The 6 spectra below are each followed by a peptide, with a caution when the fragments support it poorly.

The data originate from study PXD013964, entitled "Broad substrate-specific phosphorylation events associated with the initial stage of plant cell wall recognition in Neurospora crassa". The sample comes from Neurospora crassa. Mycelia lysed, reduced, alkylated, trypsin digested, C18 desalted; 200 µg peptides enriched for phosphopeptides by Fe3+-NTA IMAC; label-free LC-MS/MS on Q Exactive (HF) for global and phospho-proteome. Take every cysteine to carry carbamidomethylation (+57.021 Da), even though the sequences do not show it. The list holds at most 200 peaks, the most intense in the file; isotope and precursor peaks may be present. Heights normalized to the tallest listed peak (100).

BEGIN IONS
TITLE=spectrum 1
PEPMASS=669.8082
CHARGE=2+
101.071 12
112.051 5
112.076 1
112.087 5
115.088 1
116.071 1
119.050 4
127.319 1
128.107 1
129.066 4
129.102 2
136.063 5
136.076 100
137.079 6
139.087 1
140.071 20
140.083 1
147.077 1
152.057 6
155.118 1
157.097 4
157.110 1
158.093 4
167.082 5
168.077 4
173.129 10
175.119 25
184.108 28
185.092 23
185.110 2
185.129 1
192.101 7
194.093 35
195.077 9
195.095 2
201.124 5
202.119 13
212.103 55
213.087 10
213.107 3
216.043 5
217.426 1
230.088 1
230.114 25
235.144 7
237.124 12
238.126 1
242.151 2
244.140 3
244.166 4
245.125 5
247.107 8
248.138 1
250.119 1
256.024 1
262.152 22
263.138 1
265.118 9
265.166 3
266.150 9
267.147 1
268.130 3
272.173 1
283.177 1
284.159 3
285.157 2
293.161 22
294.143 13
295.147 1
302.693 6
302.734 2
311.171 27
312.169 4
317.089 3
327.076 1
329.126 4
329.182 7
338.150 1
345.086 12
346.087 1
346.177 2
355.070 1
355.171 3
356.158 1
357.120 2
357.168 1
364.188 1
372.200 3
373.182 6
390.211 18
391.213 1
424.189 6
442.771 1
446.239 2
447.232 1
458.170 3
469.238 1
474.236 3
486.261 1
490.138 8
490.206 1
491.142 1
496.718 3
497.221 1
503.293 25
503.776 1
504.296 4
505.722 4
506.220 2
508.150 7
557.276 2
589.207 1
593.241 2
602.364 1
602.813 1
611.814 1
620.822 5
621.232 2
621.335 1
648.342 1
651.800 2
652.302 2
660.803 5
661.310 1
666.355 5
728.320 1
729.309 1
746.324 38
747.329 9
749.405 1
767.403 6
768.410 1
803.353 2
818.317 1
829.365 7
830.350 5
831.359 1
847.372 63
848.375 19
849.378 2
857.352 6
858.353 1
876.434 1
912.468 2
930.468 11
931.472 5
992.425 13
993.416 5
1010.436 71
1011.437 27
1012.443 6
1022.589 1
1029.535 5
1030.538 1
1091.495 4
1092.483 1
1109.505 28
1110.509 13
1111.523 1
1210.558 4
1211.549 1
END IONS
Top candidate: QTVYTY[Phospho]IQSR (confidence 0.99)
Assignments:
  101.071 a1
  112.087 imm(R-NH3)
  136.076 imm(Y)
  137.079 imm(Y) 13C
  157.110 y1-H2O
  158.093 y1-NH3
  173.129 internal-TV-CO
  175.119 y1
  201.124 internal-TV
  202.119 a2
  212.103 b2-H2O
  213.087 b2-NH3
  213.107 b2-H2O 13C
  216.043 imm(Y(ph))
  230.114 b2
  235.144 internal-VY-CO
  237.124 internal-YT-CO
  238.126 internal-YT-CO 13C
  242.151 internal-IQ
  244.140 y2-H2O
  245.125 y2-NH3
  247.107 internal-YT-H2O
  262.152 y2
  263.138 internal-VY
  265.118 internal-YT
  311.171 b3-H2O
  312.169 b3-H2O 13C
  317.089 internal-TY[Phospho]-CO
  327.076 internal-TY[Phospho]-H2O
  329.126 internal-Y[Phospho]I-CO
  329.182 b3
  345.086 internal-TY[Phospho]
  346.087 internal-TY[Phospho] 13C
  346.177 internal-TVY-H2O
  357.120 internal-Y[Phospho]I
  364.188 internal-TVY
  372.200 y3-H2O
  373.182 y3-NH3
  390.211 y3
  391.213 y3 13C
  424.189 y6(2+)
  458.170 internal-TY[Phospho]I
  474.236 b4-H2O
  490.138 internal-YTY[Phospho]-H2O
  491.142 internal-YTY[Phospho]-H2O 13C
  496.718 y7-H2O(2+)
  497.221 y7-H2O(2+) 13C
  503.293 y4
  504.296 y4 13C
  505.722 y7(2+)
  506.220 y7(2+) 13C
  508.150 internal-YTY[Phospho]
  620.822 p-H3PO4(2+)
  621.232 internal-YTY[Phospho]I
  621.335 p-H3PO4(2+) 13C
  660.803 p-H2O(2+)
  661.310 p-H2O(2+) 13C
  728.320 y5-H2O
  746.324 y5
  747.329 y5 13C
  818.317 b6-H2O
  829.365 y6-H2O
  830.350 y6-NH3
  831.359 y6-NH3 13C
  847.372 y6
  848.375 y6 13C
  849.378 y6 13C2
  992.425 y7-H2O
  993.416 y7-NH3
  1010.436 y7
  1011.437 y7 13C
  1012.443 y7 13C2
  1091.495 y8-H2O
  1092.483 y8-NH3
  1109.505 y8
  1110.509 y8 13C
  1111.523 y8 13C2
  1210.558 y9
  1211.549 y9 13C

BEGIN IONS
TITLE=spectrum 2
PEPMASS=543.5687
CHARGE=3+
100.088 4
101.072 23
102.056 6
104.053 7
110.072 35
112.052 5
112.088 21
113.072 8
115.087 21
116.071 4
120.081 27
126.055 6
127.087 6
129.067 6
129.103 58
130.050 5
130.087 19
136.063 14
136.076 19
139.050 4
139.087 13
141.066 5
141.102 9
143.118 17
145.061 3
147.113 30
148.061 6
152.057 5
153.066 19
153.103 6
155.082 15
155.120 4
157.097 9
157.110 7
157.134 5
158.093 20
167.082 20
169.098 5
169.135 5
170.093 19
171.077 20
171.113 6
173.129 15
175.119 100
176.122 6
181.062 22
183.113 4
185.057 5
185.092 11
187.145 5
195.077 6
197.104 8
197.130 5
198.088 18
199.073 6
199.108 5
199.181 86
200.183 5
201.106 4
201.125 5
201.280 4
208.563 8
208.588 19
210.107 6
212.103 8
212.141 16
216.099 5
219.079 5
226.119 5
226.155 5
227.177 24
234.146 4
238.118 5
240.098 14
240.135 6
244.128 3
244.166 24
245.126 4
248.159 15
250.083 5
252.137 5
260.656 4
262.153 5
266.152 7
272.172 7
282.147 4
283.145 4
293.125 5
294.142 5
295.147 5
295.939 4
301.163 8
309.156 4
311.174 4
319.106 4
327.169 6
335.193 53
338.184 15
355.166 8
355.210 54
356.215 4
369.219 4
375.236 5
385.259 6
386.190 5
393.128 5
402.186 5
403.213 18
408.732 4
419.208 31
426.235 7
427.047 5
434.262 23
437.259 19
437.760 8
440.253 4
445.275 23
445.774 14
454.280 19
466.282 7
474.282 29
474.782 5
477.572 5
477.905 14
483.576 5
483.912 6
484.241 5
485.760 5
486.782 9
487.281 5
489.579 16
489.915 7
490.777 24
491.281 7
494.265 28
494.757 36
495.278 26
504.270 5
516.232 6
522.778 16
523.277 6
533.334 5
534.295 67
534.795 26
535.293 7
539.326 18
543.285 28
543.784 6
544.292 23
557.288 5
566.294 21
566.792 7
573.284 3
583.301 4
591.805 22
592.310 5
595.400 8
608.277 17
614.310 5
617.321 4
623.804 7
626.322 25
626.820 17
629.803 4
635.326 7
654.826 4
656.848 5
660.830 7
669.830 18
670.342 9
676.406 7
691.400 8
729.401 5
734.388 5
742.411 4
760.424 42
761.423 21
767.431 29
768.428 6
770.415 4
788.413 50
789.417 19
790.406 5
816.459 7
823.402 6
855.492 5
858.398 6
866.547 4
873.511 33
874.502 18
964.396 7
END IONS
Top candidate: QSS[Phospho]DSGRPMAIPM[Oxidation]R (confidence 0.50); QS[Phospho]SDSGRPMAIPM[Oxidation]R (confidence 0.20); QS[Phospho]SDSGRPM[Oxidation]AIPMR (confidence 0.15)
Assignments (top candidate):
  101.072 a1
  104.053 imm(M)
  112.088 imm(R-NH3)
  153.066 y2-NH3(2+)
  157.110 y1-H2O
  158.093 y1-NH3
  175.119 y1
  176.122 y1 13C
  198.088 b2-H2O
  199.073 b2-NH3
  210.107 y3(2+)
  216.099 b2
  355.210 y3-CH4SO
  356.215 y3-CH4SO 13C
  402.186 y3-NH3
  419.208 y3
  485.760 y8-NH3(2+)
  490.777 y9-CH4SO(2+)
  491.281 y9-CH4SO(2+) 13C
  494.265 y8(2+)
  522.778 y9(2+)
  523.277 y9(2+) 13C
  534.295 y10-CH4SO(2+)
  534.795 y10-CH4SO(2+) 13C
  535.293 y10-CH4SO(2+) 13C2
  539.326 y5-CH4SO
  557.288 y10-H2O(2+)
  566.294 y10(2+)
  566.792 y10(2+) 13C
  591.805 y11-CH4SO(2+)
  592.310 y11-CH4SO(2+) 13C
  623.804 y11(2+)
  767.431 y7-CH4SO
  768.428 y7-CH4SO 13C

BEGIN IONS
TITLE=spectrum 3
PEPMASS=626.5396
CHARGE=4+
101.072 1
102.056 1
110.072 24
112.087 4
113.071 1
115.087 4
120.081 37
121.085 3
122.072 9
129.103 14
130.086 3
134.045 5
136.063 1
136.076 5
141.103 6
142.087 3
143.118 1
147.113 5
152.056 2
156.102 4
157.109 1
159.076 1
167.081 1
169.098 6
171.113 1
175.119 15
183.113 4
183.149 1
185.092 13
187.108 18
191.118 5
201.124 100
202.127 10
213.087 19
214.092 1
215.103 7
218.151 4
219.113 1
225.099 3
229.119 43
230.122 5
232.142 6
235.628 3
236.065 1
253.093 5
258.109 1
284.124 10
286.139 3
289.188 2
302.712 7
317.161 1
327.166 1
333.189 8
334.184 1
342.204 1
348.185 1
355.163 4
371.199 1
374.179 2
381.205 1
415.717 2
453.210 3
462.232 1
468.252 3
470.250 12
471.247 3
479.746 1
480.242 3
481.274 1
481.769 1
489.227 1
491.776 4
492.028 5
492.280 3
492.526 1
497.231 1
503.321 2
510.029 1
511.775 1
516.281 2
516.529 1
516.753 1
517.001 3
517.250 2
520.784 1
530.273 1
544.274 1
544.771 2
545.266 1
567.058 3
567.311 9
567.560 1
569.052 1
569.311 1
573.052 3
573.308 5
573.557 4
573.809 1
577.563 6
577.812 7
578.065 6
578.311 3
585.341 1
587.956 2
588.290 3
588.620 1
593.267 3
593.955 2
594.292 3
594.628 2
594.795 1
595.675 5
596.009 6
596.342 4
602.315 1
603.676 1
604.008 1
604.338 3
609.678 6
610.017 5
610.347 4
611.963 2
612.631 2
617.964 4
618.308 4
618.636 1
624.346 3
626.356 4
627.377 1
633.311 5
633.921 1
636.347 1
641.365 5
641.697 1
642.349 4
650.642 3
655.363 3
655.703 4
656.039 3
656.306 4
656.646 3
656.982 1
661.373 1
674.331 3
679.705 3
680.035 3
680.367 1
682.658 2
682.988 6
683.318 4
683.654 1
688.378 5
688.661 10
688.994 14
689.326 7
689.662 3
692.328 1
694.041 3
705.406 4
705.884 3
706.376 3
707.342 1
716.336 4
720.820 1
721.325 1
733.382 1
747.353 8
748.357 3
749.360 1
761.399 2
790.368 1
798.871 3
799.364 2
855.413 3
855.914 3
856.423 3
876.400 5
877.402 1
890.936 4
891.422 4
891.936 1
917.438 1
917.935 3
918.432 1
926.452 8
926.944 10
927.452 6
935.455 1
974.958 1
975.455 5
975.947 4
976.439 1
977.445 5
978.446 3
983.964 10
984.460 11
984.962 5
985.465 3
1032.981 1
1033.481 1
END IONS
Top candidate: DIIPDAAIRHS[Phospho]QETENYHTGR (confidence 0.90); DIIPDAAIRHSQET[Phospho]ENYHTGR (confidence 0.10)
Assignments (top candidate):
  101.072 imm(Q)
  102.056 imm(E)
  110.072 imm(H)
  112.087 imm(R-NH3)
  136.076 imm(Y)
  157.109 y1-H2O
  159.076 internal-TG
  175.119 y1
  185.092 internal-PD-CO
  201.124 a2
  202.127 a2 13C
  213.087 internal-PD
  214.092 internal-PD 13C
  229.119 b2
  230.122 b2 13C
  232.142 y2
  235.628 y4(2+)
  258.109 internal-QE
  284.124 internal-PDA
  317.161 y5(2+)
  333.189 y3
  342.204 b3
  355.163 internal-PDAA
  371.199 internal-DAAI
  374.179 y6(2+)
  468.252 internal-PDAAI
  470.250 y4
  471.247 y4 13C
  489.227 y8(2+)
  624.346 internal-PDAAIR
  633.311 y5
  720.820 y12-H3PO4(2+)
  721.325 y18(3+)
  747.353 y6
  748.357 y6 13C
  749.360 y6 13C2
  798.871 y13-H3PO4(2+)
  799.364 y13-H3PO4(2+) 13C
  855.413 y14-H3PO4(2+)
  855.914 y14-H3PO4(2+) 13C
  856.423 y14-H3PO4(2+) 13C2
  876.400 y7
  877.402 y7 13C
  890.936 y15-H3PO4(2+)
  891.422 y15-H3PO4(2+) 13C
  891.936 y15-H3PO4(2+) 13C2
  926.452 y16-H3PO4(2+)
  926.944 y16-H3PO4(2+) 13C
  927.452 y16-H3PO4(2+) 13C2
  977.445 y8
  978.446 y8 13C
  983.964 y17-H3PO4(2+)
  984.460 y17-H3PO4(2+) 13C
  984.962 y17-H3PO4(2+) 13C2
  985.465 y17-H3PO4(2+) 13C3

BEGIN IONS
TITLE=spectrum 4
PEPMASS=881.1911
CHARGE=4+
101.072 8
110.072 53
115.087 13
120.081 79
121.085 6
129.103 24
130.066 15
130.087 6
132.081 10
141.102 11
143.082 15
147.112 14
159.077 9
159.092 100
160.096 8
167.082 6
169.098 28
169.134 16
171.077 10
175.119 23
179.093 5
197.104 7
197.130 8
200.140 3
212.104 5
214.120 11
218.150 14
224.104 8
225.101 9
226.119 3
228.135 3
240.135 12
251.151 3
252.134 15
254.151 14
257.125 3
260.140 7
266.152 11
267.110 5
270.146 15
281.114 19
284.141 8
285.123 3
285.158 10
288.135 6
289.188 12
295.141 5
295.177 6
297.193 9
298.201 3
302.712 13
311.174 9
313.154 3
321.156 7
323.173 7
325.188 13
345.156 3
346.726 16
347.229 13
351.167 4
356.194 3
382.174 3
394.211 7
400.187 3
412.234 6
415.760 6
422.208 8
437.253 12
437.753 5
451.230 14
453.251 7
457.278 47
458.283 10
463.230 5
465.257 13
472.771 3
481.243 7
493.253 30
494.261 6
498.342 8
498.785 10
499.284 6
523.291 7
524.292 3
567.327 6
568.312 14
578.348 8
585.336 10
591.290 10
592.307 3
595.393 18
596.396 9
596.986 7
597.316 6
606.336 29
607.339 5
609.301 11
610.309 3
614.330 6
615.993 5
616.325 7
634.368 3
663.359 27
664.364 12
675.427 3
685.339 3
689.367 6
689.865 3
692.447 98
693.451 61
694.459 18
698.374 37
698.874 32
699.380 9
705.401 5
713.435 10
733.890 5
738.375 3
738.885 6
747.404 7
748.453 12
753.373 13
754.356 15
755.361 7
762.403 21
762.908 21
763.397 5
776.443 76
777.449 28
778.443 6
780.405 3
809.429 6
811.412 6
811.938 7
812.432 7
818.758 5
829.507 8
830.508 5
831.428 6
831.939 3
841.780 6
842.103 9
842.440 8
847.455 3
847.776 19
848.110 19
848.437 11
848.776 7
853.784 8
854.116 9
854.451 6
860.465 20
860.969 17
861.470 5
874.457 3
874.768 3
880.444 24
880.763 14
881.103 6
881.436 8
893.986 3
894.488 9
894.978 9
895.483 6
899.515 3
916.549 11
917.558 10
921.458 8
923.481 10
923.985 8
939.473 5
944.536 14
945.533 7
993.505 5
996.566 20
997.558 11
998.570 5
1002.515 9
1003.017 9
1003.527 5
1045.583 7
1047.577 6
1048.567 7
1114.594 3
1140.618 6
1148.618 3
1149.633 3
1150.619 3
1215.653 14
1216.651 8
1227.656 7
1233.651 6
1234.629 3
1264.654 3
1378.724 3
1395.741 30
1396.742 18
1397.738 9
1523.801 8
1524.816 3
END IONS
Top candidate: no reliable match

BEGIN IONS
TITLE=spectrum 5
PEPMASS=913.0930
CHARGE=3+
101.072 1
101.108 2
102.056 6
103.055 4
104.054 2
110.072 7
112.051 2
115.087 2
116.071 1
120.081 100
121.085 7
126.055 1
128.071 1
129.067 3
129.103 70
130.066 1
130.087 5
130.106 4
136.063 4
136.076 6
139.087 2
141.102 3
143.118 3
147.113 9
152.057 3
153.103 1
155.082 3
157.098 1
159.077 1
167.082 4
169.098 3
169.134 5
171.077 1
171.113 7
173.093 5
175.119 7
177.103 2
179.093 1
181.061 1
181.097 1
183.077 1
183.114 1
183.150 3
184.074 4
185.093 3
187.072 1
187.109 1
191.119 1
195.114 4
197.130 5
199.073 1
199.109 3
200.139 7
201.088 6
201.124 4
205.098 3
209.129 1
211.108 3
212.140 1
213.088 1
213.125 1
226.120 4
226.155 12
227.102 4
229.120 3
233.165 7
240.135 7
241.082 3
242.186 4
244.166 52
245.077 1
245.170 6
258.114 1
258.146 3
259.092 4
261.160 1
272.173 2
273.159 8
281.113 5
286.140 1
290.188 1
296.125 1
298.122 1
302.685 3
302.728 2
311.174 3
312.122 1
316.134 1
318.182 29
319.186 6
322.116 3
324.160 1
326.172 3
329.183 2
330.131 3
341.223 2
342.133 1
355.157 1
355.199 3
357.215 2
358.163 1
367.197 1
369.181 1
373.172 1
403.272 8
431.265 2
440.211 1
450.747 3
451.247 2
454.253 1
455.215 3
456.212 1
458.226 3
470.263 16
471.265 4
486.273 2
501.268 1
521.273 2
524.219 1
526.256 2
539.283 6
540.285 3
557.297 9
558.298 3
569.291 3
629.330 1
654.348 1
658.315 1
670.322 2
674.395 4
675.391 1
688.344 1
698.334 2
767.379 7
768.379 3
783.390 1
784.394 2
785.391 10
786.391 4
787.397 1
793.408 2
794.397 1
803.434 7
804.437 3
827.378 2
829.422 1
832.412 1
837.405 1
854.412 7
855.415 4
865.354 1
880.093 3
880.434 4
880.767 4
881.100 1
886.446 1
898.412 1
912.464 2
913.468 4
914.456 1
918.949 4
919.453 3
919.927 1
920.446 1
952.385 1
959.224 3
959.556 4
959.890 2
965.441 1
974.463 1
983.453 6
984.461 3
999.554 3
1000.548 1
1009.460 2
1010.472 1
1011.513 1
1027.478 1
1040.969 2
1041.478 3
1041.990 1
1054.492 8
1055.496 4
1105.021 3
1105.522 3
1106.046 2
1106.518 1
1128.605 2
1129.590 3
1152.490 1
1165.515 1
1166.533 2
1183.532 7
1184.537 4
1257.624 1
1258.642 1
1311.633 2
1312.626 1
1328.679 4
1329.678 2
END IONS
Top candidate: LGFIKDEPVEEAKEAES[Phospho]PMSPEPK (confidence 0.95)
Assignments:
  101.108 imm(K)
  102.056 imm(E)
  104.054 imm(M)
  120.081 imm(F)
  121.085 imm(F) 13C
  129.103 y1-H2O
  130.087 y1-NH3
  130.106 y1-H2O 13C
  143.118 a2
  147.113 y1
  153.103 b2-H2O
  157.098 internal-SP-CO
  167.082 internal-SP-H2O
  169.134 internal-PV-CO
  171.113 b2
  173.093 internal-EA-CO
  177.103 internal-GF-CO
  183.077 internal-EA-H2O
  185.093 internal-SP
  187.109 y3(2+)
  197.130 internal-PV
  199.109 internal-EP-CO
  200.139 internal-AK
  201.088 internal-EA
  201.124 internal-VE-CO
  205.098 internal-GF
  211.108 internal-VE-H2O
  226.155 y2-H2O
  227.102 internal-EP
  229.120 internal-VE
  233.165 internal-FI-CO
  240.135 internal-KE-H2O
  241.082 internal-EE-H2O
  242.186 internal-IK
  244.166 y2
  245.077 internal-DE
  245.170 y2 13C
  258.146 internal-KE
  259.092 internal-EE
  261.160 internal-FI
  290.188 a3
  298.122 internal-PMS-H2O
  312.122 internal-EEA-H2O
  316.134 internal-PMS
  318.182 b3
  319.186 b3 13C
  324.160 internal-PEP
  326.172 internal-EPV
  329.183 b6-NH3(2+)
  330.131 internal-EEA
  342.133 internal-DEP
  355.157 internal-KDE-H2O
  355.199 y3-H2O
  357.215 internal-IKD
  358.163 internal-VEE
  373.172 internal-KDE
  403.272 a4
  431.265 b4
  450.747 b8(2+)
  451.247 b8(2+) 13C
  455.215 internal-EPVE
  456.212 internal-EPVE 13C
  458.226 internal-EEAK
  470.263 y4
  471.265 y4 13C
  526.256 internal-PVEEA
  539.283 y5-H2O
  540.285 y5-H2O 13C
  557.297 y5
  558.298 y5 13C
  629.330 b11(2+)
  654.348 internal-PVEEAK
  670.322 y6-H2O
  674.395 b6
  675.391 b6 13C
  688.344 y6
  767.379 y7-H2O
  768.379 y7-H2O 13C
  785.391 y7
  786.391 y7 13C
  787.397 y7 13C2
  793.408 b14(2+)
  803.434 b7
  804.437 b7 13C
  854.412 y8-H3PO4
  855.415 y8-H3PO4 13C
  918.949 y17-H3PO4(2+)
  919.453 y17-H3PO4(2+) 13C
  952.385 y8
  983.453 y9-H3PO4
  984.461 y9-H3PO4 13C
  999.554 b9
  1000.548 b9 13C
  1040.969 y19-H3PO4(2+)
  1041.478 y19-H3PO4(2+) 13C
  1041.990 y19-H3PO4(2+) 13C2
  1054.492 y10-H3PO4
  1055.496 y10-H3PO4 13C
  1105.021 y20-H3PO4(2+)
  1105.522 y20-H3PO4(2+) 13C
  1128.605 b10
  1129.590 b10 13C
  1183.532 y11-H3PO4
  1184.537 y11-H3PO4 13C
  1328.679 b12
  1329.678 b12 13C

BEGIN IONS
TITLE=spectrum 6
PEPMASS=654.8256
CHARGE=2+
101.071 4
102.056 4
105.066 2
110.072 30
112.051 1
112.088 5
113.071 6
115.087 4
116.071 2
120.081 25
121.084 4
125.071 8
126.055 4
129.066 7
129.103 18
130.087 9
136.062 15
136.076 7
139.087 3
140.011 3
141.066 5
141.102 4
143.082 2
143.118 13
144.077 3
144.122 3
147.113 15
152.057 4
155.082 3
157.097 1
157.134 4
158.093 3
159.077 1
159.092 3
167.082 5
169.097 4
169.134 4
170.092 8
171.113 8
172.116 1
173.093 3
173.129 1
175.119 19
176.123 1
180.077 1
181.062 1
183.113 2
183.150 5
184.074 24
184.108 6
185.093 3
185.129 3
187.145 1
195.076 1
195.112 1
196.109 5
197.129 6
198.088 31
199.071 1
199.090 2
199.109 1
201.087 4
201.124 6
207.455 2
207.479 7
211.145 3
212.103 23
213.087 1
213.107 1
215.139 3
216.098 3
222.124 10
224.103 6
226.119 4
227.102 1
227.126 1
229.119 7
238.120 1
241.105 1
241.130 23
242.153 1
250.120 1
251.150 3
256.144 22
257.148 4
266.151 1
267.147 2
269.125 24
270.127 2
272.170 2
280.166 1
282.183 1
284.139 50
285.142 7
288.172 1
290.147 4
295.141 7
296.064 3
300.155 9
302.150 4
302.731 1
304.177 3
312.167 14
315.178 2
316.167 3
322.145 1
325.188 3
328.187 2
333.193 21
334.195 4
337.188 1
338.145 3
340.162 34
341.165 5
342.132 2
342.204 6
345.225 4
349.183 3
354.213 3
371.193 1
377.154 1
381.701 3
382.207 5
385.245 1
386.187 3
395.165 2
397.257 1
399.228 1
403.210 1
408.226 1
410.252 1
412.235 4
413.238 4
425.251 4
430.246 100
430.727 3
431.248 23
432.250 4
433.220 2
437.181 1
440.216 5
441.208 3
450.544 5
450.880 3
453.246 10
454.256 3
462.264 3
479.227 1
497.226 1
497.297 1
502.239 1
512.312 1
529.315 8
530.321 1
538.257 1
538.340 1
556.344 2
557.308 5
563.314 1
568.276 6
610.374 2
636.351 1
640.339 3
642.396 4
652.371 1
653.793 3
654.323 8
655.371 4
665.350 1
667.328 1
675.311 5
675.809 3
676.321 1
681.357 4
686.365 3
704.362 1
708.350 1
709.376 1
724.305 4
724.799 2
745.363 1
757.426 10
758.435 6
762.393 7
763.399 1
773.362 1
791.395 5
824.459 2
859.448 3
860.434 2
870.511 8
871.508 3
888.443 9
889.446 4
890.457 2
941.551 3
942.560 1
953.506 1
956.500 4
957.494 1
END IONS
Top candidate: AGS[Phospho]AAIDLVPWK at M+1 (confidence 0.99)
Assignments:
  101.071 a2
  129.066 b2
  129.103 y1-H2O
  130.087 y1-NH3
  147.113 y1
  159.092 imm(W)
  198.088 b3-H3PO4
  199.090 b3-H3PO4 13C
  269.125 b4-H3PO4
  270.127 b4-H3PO4 13C
  296.064 b3
  300.155 internal-AID
  315.178 y2-H2O
  316.167 y2-NH3
  328.187 internal-DLV
  333.193 y2
  334.195 y2 13C
  340.162 b5-H3PO4
  341.165 b5-H3PO4 13C
  342.204 internal-IDL
  371.193 internal-AAID
  412.235 y3-H2O
  413.238 internal-AIDL
  430.246 y3
  431.248 y3 13C
  432.250 y3 13C2
  453.246 b6-H3PO4
  454.256 b6-H3PO4 13C
  529.315 y4
  530.321 y4 13C
  568.276 b7-H3PO4
  642.396 y5
  654.323 p(2+)
  681.357 b8-H3PO4
  757.426 y6
  758.435 y6 13C
  870.511 y7
  871.508 y7 13C
  941.551 y8
  942.560 y8 13C